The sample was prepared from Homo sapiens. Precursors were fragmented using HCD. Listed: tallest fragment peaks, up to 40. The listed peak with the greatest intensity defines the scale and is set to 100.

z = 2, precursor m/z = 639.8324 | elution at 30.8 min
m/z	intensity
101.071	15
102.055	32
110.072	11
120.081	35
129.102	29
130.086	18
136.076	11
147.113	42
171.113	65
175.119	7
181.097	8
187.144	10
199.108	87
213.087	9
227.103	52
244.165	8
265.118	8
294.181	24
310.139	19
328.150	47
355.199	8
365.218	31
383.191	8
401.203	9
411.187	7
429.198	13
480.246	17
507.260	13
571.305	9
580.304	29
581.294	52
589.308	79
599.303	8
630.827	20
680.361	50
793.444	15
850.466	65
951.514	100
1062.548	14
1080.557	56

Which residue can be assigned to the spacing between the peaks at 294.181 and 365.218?
The difference is 71.037, which corresponds to alanine (A), residue mass 71.037.

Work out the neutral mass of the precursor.
1277.650 Da, from (m/z − 1.00728) × 2.

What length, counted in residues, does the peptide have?
Peptide length = 12 residues.

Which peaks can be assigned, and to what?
{"147.113": "y1", "294.181": "y2", "365.218": "y3", "480.246": "y4", "581.294": "y5", "680.361": "y6", "793.444": "y7", "850.466": "y8", "951.514": "y9", "1080.557": "y10", "589.308": "y11(2+)", "199.108": "b2", "328.150": "b3", "429.198": "b4", "599.303": "b6", "129.102": "y1-H2O", "130.086": "y1-NH3", "1062.548": "y10-H2O", "580.304": "y11-H2O(2+)", "181.097": "b2-H2O", "310.139": "b3-H2O", "411.187": "b4-H2O", "171.113": "a2", "401.203": "a4", "571.305": "a6", "630.827": "p-H2O(2+)", "227.103": "internal PE", "102.055": "E immonium", "120.081": "F immonium"}

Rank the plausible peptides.
TPETGLVTDAFK (99%)

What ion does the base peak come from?
m/z 951.514 is due to y9, that is, the last 9 residues (TGLVTDAFK), charge 1+.

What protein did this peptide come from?
Fatty acid CoA ligase Acsl3 (ACSL3, O95573), residues 688 to 699 (not unique: other genes encoding it, 1).